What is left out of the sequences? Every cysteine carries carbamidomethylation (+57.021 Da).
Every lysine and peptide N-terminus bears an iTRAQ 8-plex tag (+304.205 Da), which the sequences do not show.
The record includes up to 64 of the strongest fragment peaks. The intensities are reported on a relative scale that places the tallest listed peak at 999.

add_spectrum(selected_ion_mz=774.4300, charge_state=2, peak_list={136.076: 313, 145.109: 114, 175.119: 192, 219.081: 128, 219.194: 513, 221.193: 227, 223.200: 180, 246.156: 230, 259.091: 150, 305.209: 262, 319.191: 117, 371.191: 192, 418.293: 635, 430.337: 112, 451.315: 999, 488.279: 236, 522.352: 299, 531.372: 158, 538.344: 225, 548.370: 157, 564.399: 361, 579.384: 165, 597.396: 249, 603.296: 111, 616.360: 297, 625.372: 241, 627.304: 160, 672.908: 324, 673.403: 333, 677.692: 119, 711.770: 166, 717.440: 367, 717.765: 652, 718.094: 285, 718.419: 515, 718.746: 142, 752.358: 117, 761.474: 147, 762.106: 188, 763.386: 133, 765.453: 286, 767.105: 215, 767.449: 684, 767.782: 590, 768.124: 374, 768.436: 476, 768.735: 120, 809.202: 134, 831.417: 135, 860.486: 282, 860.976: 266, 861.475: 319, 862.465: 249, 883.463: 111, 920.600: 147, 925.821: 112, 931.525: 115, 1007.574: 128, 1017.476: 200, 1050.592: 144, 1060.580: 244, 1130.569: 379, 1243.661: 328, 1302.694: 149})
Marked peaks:
b1+	418.293
y10+	1130.569
b4+	717.440
cleaved tag	305.209
b7+	1060.580
y4+	488.279
y2+	246.156
y9+	1017.476
y1+	175.119
b2+	531.372
b9+	1302.694
y7+	831.417
y5+	603.296
Proposed peptide: LLADLDDLEAR, probability 0.99
Calculated mass: 1546.8509 Da
Precursor mass error: -3.5 ppm
Share of listed intensity explained: 20%
Bond coverage: 7 of 10
From protein: Uncharacterized protein (PTTT1_LOCUS3684, A0A8J9T566)
Residues: 233-243
Taxon: Phaeodactylum tricornutum
Neutral mass: 1546.845 Da
Stretches of unproven order: A3-D4, L5-D6, L8-E9

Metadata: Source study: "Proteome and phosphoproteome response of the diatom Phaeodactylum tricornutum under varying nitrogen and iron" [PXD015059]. organism=Phaeodactylum tricornutum. Recorded for this sample: material: cells. Enzyme used for proteolysis: trypsin. Acquisition was done on LTQ Orbitrap Velos.